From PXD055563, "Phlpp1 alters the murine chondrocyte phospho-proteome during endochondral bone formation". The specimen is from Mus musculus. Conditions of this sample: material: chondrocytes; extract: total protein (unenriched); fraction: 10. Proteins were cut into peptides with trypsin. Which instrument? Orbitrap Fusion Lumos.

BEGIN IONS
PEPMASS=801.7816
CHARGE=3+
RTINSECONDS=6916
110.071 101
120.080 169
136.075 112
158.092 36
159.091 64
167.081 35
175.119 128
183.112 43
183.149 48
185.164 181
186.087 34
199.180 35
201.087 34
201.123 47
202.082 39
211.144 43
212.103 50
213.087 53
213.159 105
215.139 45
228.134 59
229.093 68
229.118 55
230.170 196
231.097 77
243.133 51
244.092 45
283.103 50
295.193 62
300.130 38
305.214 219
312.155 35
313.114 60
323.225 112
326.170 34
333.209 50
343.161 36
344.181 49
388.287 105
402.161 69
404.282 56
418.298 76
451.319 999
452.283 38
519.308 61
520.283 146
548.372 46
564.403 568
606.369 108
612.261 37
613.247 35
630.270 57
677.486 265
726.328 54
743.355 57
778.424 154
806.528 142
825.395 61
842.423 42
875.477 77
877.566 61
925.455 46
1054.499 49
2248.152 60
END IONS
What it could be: {"IVENSEAVTEILNNAELLK[TMTpro]": "90%"}
Chemical formula: C99[13C]7H180N24[15N]2O36
Monoisotopic mass: 2402.3229 Da
Mass error: +0.0 ppm
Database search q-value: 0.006
Protein: 26S proteasome non-ATPase regulatory subunit 5 (Psmd5, Q8BJY1)
Organism: Mus musculus
Stretches of unproven order: I1-V2, E3-A7, T9-N14
Peak identities: 158.092 (NA-CO internal), 183.112 (VT-H2O internal), 185.164 (a2+), 186.087 (NA internal), 201.087 (EA internal), 201.123 (VT internal), 202.082 (NS internal), 213.087 (TE-H2O internal), 213.159 (b2+), 215.139 (EI-CO internal), 228.134 (LN internal), 229.093 (NN internal), 229.118 (VE internal), 231.097 (TE internal), 243.133 (EI internal), 244.092 (EN internal), 300.130 (NNA internal), 305.214 (cleaved tag), 326.170 (TEI-H2O internal), 343.161 (VEN internal), 344.181 (TEI internal), 402.161 (NSEA internal), 451.319 (y1+), 564.403 (y2+), 677.486 (y3+), 726.328 (b7-NH3+), 743.355 (b7+), 806.528 (y4+), 825.395 (b8-NH3+), 842.423 (b8+), 877.566 (y5+), 925.455 (b9-H2O+), 1054.499 (b10-H2O+)